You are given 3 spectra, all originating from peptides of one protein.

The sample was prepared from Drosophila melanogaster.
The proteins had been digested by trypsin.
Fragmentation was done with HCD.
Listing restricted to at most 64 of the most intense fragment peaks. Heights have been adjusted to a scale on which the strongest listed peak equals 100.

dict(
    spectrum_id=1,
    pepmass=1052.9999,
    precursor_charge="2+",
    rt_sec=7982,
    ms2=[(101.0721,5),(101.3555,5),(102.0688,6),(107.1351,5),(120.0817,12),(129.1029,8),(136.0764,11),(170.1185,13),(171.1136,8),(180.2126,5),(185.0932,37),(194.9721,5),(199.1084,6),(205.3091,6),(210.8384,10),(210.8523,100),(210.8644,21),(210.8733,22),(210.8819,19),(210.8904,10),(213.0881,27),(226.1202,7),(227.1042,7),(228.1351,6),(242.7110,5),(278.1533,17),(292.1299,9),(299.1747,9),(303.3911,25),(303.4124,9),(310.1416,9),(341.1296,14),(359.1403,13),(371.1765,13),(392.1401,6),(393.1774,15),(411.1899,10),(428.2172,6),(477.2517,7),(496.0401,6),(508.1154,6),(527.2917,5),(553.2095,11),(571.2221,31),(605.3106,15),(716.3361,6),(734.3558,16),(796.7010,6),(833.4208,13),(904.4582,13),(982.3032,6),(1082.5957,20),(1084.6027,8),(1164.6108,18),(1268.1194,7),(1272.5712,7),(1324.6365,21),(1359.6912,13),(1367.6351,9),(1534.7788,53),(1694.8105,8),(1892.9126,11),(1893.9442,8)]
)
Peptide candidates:
  DPPTC[Carbamidomethyl]PLC[Carbamidomethyl]LFAVEQAQMK 0.99
What each peak is: 1534.7788 [y13] | 185.0932 [a2] | 571.2221 [b5] | 213.0881 [b2] | 1324.6365 [y11] | 1164.6108 [y10] | 278.1533 [y2] | 734.3558 [y6] | 605.3106 [y5] | 393.1774 [b4-H2O] | 341.1296 [int. PTC[Carbamidomethyl]-H2O] | 833.4208 [y7] | 371.1765 [int. C[Carbamidomethyl]PL] | 904.4582 [y8] | 359.1403 [int. PTC[Carbamidomethyl]] | 120.0817 [Imm-F] | 553.2095 [b5-H2O] | 1892.9126 [y16] | 411.1899 [b4] | 292.1299 [b3-H2O] | 310.1416 [b3] | 129.1029 [y1-H2O] | 1694.8105 [y14] | 171.1136 [int. AV] | 1272.5712 [b11] | 477.2517 [y4] | 199.1084 [int. PT] | 428.2172 [int. AVEQ] | 716.3361 [y6-H2O] | 101.0721 [Imm-Q]

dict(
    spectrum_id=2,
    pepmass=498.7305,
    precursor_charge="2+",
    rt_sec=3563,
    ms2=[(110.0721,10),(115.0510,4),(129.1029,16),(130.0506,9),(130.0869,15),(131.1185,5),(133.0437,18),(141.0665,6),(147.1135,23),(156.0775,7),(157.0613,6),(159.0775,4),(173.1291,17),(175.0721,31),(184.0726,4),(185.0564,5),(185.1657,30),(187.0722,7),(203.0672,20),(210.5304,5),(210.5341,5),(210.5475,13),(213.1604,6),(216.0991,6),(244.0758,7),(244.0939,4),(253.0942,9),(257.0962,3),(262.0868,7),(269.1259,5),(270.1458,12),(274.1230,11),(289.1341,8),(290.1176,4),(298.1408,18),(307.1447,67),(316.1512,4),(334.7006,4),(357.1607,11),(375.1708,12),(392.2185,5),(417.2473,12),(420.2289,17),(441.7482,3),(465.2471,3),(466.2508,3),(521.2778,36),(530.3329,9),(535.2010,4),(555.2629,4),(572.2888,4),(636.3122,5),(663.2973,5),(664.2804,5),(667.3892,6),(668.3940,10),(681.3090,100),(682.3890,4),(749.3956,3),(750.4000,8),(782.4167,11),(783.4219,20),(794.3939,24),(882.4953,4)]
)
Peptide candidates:
  DSIC[Carbamidomethyl]TIC[Carbamidomethyl]K 0.99
What each peak is: 681.3090 [y5] | 307.1447 [y2] | 521.2778 [y4] | 175.0721 [a2] | 794.3939 [y6] | 147.1135 [y1] | 203.0672 [b2] | 133.0437 [Imm-C(cam)] | 298.1408 [b3-H2O] | 420.2289 [y3] | 129.1029 [y1-H2O] | 130.0869 [y1-NH3] | 375.1708 [int. IC[Carbamidomethyl]T] | 274.1230 [int. IC[Carbamidomethyl]] | 357.1607 [int. IC[Carbamidomethyl]T-H2O] | 289.1341 [y2-H2O] | 262.0868 [int. C[Carbamidomethyl]T] | 244.0758 [int. C[Carbamidomethyl]T-H2O] | 663.2973 [y5-H2O] | 664.2804 [y5-NH3] | 185.0564 [b2-H2O] | 290.1176 [y2-NH3] | 535.2010 [int. C[Carbamidomethyl]TIC[Carbamidomethyl]] | 316.1512 [b3]

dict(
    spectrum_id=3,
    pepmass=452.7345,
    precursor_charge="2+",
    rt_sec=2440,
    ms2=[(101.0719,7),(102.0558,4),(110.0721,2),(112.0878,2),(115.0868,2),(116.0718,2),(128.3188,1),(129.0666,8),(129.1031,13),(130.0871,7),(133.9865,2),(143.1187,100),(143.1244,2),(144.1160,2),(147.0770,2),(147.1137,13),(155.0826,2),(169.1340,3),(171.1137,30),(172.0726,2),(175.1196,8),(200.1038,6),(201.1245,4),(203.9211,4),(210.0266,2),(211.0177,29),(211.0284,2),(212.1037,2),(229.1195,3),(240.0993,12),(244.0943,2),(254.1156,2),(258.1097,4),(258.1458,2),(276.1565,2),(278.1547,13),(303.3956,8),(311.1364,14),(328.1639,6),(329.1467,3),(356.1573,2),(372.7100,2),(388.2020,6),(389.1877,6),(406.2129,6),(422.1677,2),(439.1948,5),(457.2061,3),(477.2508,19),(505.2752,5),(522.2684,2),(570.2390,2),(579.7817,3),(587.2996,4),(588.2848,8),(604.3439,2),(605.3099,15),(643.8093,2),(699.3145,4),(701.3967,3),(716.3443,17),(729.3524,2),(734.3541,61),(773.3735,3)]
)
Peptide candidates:
  AVEQAQMK 0.99
What each peak is: 143.1187 [a2] | 734.3541 [y6] | 171.1137 [b2] | 477.2508 [y4] | 716.3443 [y6-H2O] | 605.3099 [y5] | 311.1364 [int. EQA-H2O] | 278.1547 [y2] | 129.1031 [y1-H2O] | 147.1137 [y1] | 240.0993 [int. EQ-H2O] | 588.2848 [y5-NH3] | 101.0719 [Imm-Q] | 130.0871 [y1-NH3] | 328.1639 [int. QAQ] | 389.1877 [y3-NH3] | 406.2129 [y3] | 388.2020 [y3-H2O] | 200.1038 [int. QA] | 201.1245 [int. VE-CO] | 102.0558 [Imm-E] | 258.1097 [int. EQ] | 457.2061 [int. EQAQ] | 229.1195 [int. VE] | 329.1467 [int. EQA]

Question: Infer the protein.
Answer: BcDNA.GH08312 (Sap-r, Q9Y125).

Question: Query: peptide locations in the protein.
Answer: DSICTICK (69-76), DPPTCPLCLFAVEQAQMK (533-550), AVEQAQMK (543-550).

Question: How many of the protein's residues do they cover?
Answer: That is 26 of 953 residues, so 3%.